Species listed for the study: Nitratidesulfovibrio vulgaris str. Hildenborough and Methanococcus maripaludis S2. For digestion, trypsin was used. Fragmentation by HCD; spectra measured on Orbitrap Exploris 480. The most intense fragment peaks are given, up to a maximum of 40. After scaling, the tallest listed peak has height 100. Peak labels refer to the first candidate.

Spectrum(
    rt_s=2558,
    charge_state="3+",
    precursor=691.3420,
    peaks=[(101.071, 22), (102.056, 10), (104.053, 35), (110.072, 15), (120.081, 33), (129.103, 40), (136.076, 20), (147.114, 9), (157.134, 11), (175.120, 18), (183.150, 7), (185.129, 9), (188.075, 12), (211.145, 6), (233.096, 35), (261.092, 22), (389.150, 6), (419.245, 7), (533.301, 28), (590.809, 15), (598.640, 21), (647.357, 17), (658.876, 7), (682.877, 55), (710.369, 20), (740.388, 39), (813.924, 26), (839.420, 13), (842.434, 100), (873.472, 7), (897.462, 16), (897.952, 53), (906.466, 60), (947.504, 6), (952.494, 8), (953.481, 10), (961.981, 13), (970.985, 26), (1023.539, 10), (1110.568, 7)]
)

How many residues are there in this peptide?
Number of residues: 17.

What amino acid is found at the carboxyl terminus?
Arginine, symbol R.

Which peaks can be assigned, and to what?
- immonium Q, 101.071
- immonium E, 102.056
- immonium M, 104.053
- immonium F, 120.081
- int. AL-CO, 157.134
- y1, 175.120
- int. AL, 185.129
- a2, 233.096
- b2, 261.092
- b3, 389.150
- y3, 419.245
- y8^2, 533.301
- y9^2, 590.809
- y10^2, 647.357
- y11^2, 682.877
- y12^2, 740.388
- y13^2, 813.924
- y14^2, 842.434
- y15-H2O^2, 897.462
- y15-NH3^2, 897.952
- y15^2, 906.466
- y16-H2O^2, 961.981
- y16^2, 970.985

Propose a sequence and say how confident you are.
MEQGFDALDFTRLELMR, probability 0.99

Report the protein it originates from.
Class I SAM-dependent methyltransferase (DVU_0358, Q72F56, Nitratidesulfovibrio vulgaris), residues 1 to 17.

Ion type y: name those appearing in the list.
y1, y3, y8, y9, y10, y11, y12, y13, y14, y15 and y16.

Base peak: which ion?
That peak, m/z 842.434, is y14^2: the last 14 residues (GFDALDFTRLELMR), charge 2+.